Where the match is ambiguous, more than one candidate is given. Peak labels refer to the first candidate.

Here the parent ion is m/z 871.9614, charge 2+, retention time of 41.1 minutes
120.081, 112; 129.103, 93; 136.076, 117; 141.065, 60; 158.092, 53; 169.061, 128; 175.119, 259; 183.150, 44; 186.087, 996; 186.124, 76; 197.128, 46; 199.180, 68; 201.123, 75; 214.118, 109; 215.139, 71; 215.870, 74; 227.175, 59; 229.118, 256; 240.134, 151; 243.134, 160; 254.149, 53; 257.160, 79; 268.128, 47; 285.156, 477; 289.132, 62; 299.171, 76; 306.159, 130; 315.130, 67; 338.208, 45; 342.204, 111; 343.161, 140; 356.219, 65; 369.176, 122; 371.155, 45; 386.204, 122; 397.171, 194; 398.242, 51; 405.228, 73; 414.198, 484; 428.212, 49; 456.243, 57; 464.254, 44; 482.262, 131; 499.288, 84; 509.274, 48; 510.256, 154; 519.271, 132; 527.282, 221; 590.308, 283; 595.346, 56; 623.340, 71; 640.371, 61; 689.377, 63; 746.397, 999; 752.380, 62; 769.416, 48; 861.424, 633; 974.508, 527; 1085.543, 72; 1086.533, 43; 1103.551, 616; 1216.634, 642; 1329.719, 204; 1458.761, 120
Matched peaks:
y1: 175.12
y2: 306.16
y3: 405.23
y4: 519.27
y5: 590.31
y6: 689.38
y7: 746.40
y8: 861.42
y9: 974.51
y10: 1103.55
y11: 1216.63
y12: 1329.72
y13: 1458.76
b2: 186.09
b3: 285.16
b4: 414.20
b5: 527.28
b6: 640.37
b7: 769.42
y2-NH3: 289.13
y10-H2O: 1085.54
y10-NH3: 1086.53
b2-NH3: 169.06
b3-NH3: 268.13
b4-NH3: 397.17
b5-H2O: 509.27
b5-NH3: 510.26
b6-NH3: 623.34
b7-NH3: 752.38
a2: 158.09
a3: 257.16
a4: 386.20
a5: 499.29
internal NV-CO: 186.12
internal IL-CO: 199.18
internal VE-CO: 201.12
internal NV: 214.12
internal EI-CO: 215.14
internal IL: 227.18
internal VE: 229.12
internal EI: 243.13
internal EIL-H2O: 338.21
internal VEI: 342.20
internal NVE: 343.16
internal EIL: 356.22
internal NVEI: 456.24
Best hit: ANVEILEIDGVANVMR, probability 99%
Modifications: none | Elemental formula: C74H127N21O25S | Calculated monoisotopic mass: 1741.9033 Da | Precursor mass error: +2.9 ppm | Source protein: Ndr (EmuJ_001065500, A0A068YLB9) | Residues: 271-286 | Taxon: Echinococcus multilocularis

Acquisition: Taxon: Echinococcus multilocularis. For digestion, trypsin was used. The fragmentation method was HCD.